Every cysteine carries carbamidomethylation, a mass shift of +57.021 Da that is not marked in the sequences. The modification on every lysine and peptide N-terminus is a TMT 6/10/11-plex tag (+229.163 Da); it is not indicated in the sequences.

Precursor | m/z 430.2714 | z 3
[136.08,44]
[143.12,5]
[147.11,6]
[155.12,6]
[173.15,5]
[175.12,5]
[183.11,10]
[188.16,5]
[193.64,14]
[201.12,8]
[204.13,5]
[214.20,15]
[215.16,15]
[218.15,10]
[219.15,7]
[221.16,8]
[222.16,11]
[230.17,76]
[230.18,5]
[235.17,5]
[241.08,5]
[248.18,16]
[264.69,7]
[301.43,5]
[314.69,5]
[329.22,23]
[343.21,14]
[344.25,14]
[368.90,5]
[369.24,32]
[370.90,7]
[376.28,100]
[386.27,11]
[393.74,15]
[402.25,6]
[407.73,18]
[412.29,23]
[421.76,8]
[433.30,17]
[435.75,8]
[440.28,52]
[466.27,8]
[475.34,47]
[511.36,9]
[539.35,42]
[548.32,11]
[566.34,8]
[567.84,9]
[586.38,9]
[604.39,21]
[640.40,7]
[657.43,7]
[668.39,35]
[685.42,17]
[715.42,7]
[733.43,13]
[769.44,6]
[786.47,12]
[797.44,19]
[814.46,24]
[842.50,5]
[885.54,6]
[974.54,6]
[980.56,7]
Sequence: RAVEEVK (confidence 99%)
Modifications: only the fixed ones
Molecular formula: C51[13C]8H103N13[15N]2O16
Calculated mass: 1287.7916 Da
Explained intensity: 54%
Precursor neutral mass: 1287.792 Da
Residues the ladder does not order: A2-V3
Annotation:
[136.08,44] [none]
[143.12,5] [none]
[147.11,6] [none]
[155.12,6] [none]
[173.15,5] [none]
[175.12,5] [none]
[183.11,10] [none]
[188.16,5] [none]
[193.64,14] [b1++]
[201.12,8] [none]
[204.13,5] [none]
[214.20,15] [none]
[215.16,15] [none]
[218.15,10] [none]
[219.15,7] [none]
[221.16,8] [none]
[222.16,11] [none]
[230.17,76] [cleaved tag]
[230.18,5] [none]
[235.17,5] [none]
[241.08,5] [none]
[248.18,16] [none]
[264.69,7] [none]
[301.43,5] [none]
[314.69,5] [none]
[329.22,23] [none]
[343.21,14] [b4++]
[344.25,14] [none]
[368.90,5] [none]
[369.24,32] [none]
[370.90,7] [none]
[376.28,100] [y1]
[386.27,11] [b1]
[393.74,15] [none]
[402.25,6] [none]
[407.73,18] [b5++]
[412.29,23] [none]
[421.76,8] [none]
[433.30,17] [none]
[435.75,8] [none]
[440.28,52] [b2-NH3]
[466.27,8] [none]
[475.34,47] [y2]
[511.36,9] [none]
[539.35,42] [b3-NH3]
[548.32,11] [none]
[566.34,8] [none]
[567.84,9] [none]
[586.38,9] [y3-H2O]
[604.39,21] [y3]
[640.40,7] [none]
[657.43,7] [a4]
[668.39,35] [b4-NH3]
[685.42,17] [b4]
[715.42,7] [y4-H2O]
[733.43,13] [y4]
[769.44,6] [none]
[786.47,12] [a5]
[797.44,19] [b5-NH3]
[814.46,24] [b5]
[842.50,5] [none]
[885.54,6] [none]
[974.54,6] [none]
[980.56,7] [none]

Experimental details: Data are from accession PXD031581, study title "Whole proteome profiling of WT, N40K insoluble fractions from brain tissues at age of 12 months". Biological source: Mus musculus. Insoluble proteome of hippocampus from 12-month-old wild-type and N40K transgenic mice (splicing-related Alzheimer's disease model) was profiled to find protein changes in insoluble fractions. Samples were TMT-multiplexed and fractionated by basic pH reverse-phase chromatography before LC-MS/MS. Recorded for this sample: run type: fraction series; material: hippocampus; time: 12 months of age; extract: RIPA-insoluble fraction (8 M urea, 2% SDS); tmt mix: wild type and N40K transgenic; fraction: 35. The protein sample was treated with trypsin for digestion. How were the spectra acquired? On Q Exactive HF, using HCD.